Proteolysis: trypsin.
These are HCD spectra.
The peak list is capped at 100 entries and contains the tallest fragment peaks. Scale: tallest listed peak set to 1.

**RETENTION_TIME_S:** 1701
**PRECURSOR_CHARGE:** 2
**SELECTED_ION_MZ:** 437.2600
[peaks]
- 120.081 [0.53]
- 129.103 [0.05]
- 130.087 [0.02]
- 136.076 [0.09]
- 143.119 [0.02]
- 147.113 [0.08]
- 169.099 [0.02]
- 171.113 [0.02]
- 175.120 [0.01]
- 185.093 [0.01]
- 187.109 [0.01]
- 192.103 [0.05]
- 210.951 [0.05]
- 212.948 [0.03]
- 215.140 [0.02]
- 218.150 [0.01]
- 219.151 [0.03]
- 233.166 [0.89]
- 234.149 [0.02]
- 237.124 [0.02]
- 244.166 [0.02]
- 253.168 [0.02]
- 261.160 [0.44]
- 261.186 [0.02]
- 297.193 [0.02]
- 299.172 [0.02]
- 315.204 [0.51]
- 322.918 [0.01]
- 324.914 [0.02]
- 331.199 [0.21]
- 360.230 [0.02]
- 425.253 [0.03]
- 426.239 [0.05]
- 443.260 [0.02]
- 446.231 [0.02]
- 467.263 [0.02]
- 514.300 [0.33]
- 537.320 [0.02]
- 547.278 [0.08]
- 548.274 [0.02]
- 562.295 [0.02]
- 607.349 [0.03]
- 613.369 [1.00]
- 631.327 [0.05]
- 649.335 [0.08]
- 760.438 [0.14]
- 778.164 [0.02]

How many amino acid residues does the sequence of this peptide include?
8 residues in total.

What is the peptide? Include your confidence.
LFVAQPAK
P(correct): 0.90

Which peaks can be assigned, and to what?
imm. F	120.081
y1-H2O	129.103
y1-NH3	130.087
internal VA-CO	143.119
y1	147.113
internal PA	169.099
internal VA	171.113
y2	218.150
a2	233.166
b2	261.160
y3-H2O	297.193
internal VAQ	299.172
y3	315.204
b3	360.230
y4-H2O	425.253
y4-NH3	426.239
y4	443.260
y5	514.300
y6	613.369
y7	760.438

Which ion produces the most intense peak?
Peak at m/z 613.369, assigned y6: the last 6 residues (VAQPAK), charge 1+.

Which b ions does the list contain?
b2 and b3.

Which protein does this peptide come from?
TBC1 domain family member 9 (TBC1D9, Q6ZT07), residues 1069 to 1076.

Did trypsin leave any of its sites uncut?
None present.